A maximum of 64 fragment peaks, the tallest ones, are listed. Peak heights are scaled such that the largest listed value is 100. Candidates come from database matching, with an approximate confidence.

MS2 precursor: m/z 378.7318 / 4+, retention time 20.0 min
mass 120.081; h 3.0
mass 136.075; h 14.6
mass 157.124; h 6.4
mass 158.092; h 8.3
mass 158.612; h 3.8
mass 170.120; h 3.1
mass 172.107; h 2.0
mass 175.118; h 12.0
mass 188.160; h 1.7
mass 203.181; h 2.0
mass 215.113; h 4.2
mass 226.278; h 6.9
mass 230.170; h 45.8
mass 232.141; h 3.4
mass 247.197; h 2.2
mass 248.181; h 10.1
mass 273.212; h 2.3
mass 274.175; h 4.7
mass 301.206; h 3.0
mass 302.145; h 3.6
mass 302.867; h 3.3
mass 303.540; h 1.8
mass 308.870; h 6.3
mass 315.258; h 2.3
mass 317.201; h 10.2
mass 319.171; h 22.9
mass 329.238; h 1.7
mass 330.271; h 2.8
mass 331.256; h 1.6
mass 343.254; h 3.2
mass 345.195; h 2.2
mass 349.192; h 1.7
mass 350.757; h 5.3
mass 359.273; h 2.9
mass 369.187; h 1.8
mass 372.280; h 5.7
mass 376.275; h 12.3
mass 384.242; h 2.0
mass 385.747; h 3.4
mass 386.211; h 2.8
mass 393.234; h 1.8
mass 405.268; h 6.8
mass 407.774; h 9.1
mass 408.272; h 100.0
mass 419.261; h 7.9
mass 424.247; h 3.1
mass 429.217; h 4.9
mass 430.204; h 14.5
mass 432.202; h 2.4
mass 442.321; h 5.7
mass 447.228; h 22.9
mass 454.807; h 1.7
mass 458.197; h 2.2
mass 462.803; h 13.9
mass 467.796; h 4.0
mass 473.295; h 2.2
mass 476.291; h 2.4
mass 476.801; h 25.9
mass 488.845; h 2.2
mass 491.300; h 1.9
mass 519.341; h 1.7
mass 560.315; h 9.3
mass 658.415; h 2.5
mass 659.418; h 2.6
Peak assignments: 175.118 -> y_1, 232.141 -> y_2, 319.171 -> y_3, 447.228 -> y_4, 560.315 -> y_5, 349.192 -> y_6++, 343.254 -> b_1, 350.757 -> b_2++, 408.272 -> b_3++, 476.801 -> b_4++, 158.092 -> y_1-NH3, 215.113 -> y_2-NH3, 302.145 -> y_3-NH3, 429.217 -> y_4-H2O, 430.204 -> y_4-NH3, 467.796 -> b_4-H2O++, 315.258 -> a_1, 230.170 -> whole tag
Interpretation: [TMT6plex]-IK[TMT6plex]DHLQSGR, near certain
Modifications: a TMT 6/10/11-plex tag on the N-terminus and a TMT 6/10/11-plex tag on K2 | Formula: C60[13C]8H116N18[15N]2O18 | Theoretical neutral mass: 1510.8986 Da | Error: -0.3 ppm | Share of listed intensity explained: 60% | Cleavages seen: 8 of 8 | Protein: ATP-dependent RNA helicase DDX50 (DDX50, Q9BQ39) | Organism: Homo sapiens | Measured neutral mass: 1510.898 Da | Residues whose order the peaks leave open: none

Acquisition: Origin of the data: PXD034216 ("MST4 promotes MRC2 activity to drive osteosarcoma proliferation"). Species of origin: Homo sapiens. The sample: strain: SaOS-2; material: osteosarcoma cells; tmt mix: MST4 overexpression and empty vector control, three replicates each. Cleavage enzyme: trypsin. The instrument was Orbitrap Fusion, and the fragmentation method was HCD.